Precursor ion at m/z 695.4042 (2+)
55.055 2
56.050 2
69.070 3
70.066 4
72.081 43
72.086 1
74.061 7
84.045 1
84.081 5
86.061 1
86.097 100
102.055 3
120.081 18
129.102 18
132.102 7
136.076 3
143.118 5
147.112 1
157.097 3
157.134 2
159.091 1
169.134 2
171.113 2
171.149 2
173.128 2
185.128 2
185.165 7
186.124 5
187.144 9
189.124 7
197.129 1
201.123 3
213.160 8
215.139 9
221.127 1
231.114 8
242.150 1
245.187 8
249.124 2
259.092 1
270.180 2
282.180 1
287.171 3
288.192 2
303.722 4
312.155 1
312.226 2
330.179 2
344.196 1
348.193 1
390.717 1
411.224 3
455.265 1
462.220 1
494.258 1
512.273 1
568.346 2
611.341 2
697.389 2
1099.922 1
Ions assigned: 132.102 = y1 +L, 245.187 = y2 +I, 287.171 = b3 +TGK, 455.265 = b5 +PA, 568.346 = b6 +L, 697.389 = b7 +E, 390.717 = b8-H2O^2, 74.061 = a1, 157.134 = internal AL-CO, 173.128 = internal TV-CO, 185.128 = internal AL, 186.124 = internal GK, 187.144 = internal TI-CO, 197.129 = internal TI-H2O, 201.123 = internal TV, 215.139 = internal TI, 221.127 = internal FT-CO, 231.114 = internal FT-H2O, 249.124 = internal FT, 282.180 = internal PAL, 330.179 = internal TVF-H2O, 348.193 = internal TVF, 411.224 = internal PALE, 512.273 = internal PALET, 611.341 = internal PALETV, 70.066 = imm P, 72.081 = imm V, 84.045 = imm E-H2O, 84.081 = imm K-NH3, 86.097 = imm L/I, 102.055 = imm E, 120.081 = imm F
Suggested sequence: TGKPALETVFTIL
Match confidence: 55%
Lower-ranked matches: another sequence or form (prob. 45%)

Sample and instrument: The origin of the sample is Fructobacillus tropaeoli. Sample conditions: strain: CRL 2034; material: cell-free extract; medium: MRSf; time: 24 h growth; extract: size-exclusion chromatography selenium peak fraction, trypsin digest. Digestion was done with trypsin. Instrument = Q Exactive HF; fragmentation = HCD.